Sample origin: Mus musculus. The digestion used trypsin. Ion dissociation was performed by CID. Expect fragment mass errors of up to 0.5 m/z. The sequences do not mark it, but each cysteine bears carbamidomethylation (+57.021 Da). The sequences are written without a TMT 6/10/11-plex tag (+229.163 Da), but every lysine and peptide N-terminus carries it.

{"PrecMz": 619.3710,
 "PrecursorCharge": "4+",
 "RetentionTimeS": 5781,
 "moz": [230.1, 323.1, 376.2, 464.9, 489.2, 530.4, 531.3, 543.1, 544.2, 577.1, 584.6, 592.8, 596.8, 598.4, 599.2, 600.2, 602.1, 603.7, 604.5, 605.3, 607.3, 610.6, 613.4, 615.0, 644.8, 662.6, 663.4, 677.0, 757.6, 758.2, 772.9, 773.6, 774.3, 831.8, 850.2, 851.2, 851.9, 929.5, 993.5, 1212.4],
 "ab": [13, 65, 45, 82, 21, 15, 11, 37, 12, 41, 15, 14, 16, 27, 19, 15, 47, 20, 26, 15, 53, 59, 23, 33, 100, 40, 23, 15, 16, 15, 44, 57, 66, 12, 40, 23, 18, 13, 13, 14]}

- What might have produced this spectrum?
  KLIDERECLLEQIK
Confidence: high
Alternative assignments: -

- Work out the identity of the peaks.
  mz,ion
464.9,b4++
774.3,y10++
607.3,b6++
376.2,y1+
577.1,b10+++
615.0,precursor-H2O++++
489.2,y2+
929.5,b11++
993.5,b12++
831.8,y11++

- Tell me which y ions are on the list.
  y1, y2, y10 and y11.

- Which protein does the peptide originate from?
  Isoform 2 of Leucine-rich repeat flightless-interacting protein 1 (Lrrfip1, Q3UZ39-2), residues 480 to 493; the same sequence is also encoded elsewhere (other genes: 3).

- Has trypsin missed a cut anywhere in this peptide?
  2 left uncut: after K1 and R6.